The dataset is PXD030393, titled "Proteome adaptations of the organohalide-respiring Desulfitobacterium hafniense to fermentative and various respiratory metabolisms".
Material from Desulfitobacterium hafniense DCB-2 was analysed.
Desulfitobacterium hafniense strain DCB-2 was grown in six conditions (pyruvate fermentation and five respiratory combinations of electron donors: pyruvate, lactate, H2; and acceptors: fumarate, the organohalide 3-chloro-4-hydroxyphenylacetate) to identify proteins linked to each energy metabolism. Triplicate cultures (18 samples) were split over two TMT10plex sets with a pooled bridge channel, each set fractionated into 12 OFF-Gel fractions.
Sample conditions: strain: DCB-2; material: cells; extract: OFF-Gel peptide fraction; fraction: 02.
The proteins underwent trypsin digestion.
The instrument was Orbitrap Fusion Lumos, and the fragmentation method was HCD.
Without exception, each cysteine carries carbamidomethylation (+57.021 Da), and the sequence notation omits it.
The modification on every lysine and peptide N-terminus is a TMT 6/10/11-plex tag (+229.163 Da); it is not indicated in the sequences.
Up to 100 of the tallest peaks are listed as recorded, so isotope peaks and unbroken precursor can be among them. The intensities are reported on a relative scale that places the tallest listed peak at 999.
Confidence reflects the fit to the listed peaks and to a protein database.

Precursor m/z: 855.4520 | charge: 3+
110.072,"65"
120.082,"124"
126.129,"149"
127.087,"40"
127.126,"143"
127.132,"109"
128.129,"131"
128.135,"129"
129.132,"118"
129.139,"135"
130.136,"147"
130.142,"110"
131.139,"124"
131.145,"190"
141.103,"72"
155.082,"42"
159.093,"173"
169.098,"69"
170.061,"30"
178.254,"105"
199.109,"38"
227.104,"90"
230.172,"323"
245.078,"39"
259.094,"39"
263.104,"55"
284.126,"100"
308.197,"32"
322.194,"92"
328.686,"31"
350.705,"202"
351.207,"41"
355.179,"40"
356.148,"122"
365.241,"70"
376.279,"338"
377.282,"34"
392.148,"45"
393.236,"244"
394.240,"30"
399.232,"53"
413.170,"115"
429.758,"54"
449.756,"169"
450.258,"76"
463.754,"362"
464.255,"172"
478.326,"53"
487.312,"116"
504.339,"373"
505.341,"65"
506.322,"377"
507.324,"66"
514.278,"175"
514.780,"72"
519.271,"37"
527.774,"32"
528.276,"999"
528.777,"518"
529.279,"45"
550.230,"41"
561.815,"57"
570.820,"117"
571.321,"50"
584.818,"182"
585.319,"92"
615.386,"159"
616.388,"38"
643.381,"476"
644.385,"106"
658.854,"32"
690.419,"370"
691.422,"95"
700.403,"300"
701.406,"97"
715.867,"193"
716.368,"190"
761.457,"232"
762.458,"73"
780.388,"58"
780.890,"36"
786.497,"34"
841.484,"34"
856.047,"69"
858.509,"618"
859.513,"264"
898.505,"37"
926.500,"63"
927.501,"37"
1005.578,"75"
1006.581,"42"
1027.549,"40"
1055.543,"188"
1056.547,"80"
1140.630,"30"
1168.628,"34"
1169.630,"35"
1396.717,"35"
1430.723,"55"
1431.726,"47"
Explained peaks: 376.28 y1 | 504.34 y2 | 690.42 y3 | 761.46 y4 | 858.51 y5 | 429.76 y5 2+ | 1005.58 y6 | 1396.72 y9 | 393.24 b1 | 506.32 b2 | 643.38 b3 | 322.19 b3 2+ | 700.40 b4 | 350.71 b4 2+ | 399.23 b5 2+ | 926.50 b6 | 463.75 b6 2+ | 1055.54 b7 | 528.28 b7 2+ | 1168.63 b8 | 584.82 b8 2+ | 1430.72 b10 | 715.87 b10 2+ | 780.39 b11 2+ | 487.31 y2-NH3 | 841.48 y5-NH3 | 519.27 b7-H2O 2+ | 365.24 a1 | 478.33 a2 | 615.39 a3 | 898.51 a6 | 1027.55 a7 | 1140.63 a8 | 127.09 int(GP-CO) | 141.10 int(PA-CO) | 155.08 int(GP) | 169.10 int(PA) | 199.11 int(PE-CO) | 227.10 int(PE) | 245.08 int(DE) | 259.09 int(EE) | 263.10 int(FD) | 284.13 int(GPE) | 355.18 int(PAW) | 356.15 int(PEE) | 392.15 int(FDE) | 413.17 int(GPEE) | 110.07 imm. H | 120.08 imm. F | 159.09 imm. W | 230.17 cleaved tag | 126.13 reporter ion | 127.13 reporter ion | 127.13 reporter ion | 128.13 reporter ion | 128.14 reporter ion | 129.13 reporter ion | 129.14 reporter ion | 130.14 reporter ion | 130.14 reporter ion | 131.14 reporter ion | 131.15 reporter ion | 351.21 b4 2+ isotope | 377.28 y1 isotope | 394.24 b1 isotope | 464.26 b6 2+ isotope | 505.34 y2 isotope | 507.32 b2 isotope | 528.78 b7 2+ isotope | 529.28 b7 2+ 2nd isotope | 585.32 b8 2+ isotope | 616.39 a3 isotope | 644.39 b3 isotope | 691.42 y3 isotope | 701.41 b4 isotope | 716.37 b10 2+ isotope | 762.46 y4 isotope | 780.89 b11 2+ isotope | 859.51 y5 isotope | 927.50 b6 isotope | 1006.58 y6 isotope | 1056.55 b7 isotope | 1169.63 b8 isotope | 1431.73 b10 isotope
Best hit: YLHGPEEIFDEFPAWQK - 99%
Mass error: +7.4 ppm; Matched intensity: 91%; Backbone bonds with an ion: 15 of 16; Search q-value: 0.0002; Protein: Peptidase M29 aminopeptidase II (Dhaf_2902, B8FYK2); Protein's organism: Desulfitobacterium hafniense; Precursor neutral mass: 2563.334 Da; Stretches of unproven order: F9-D10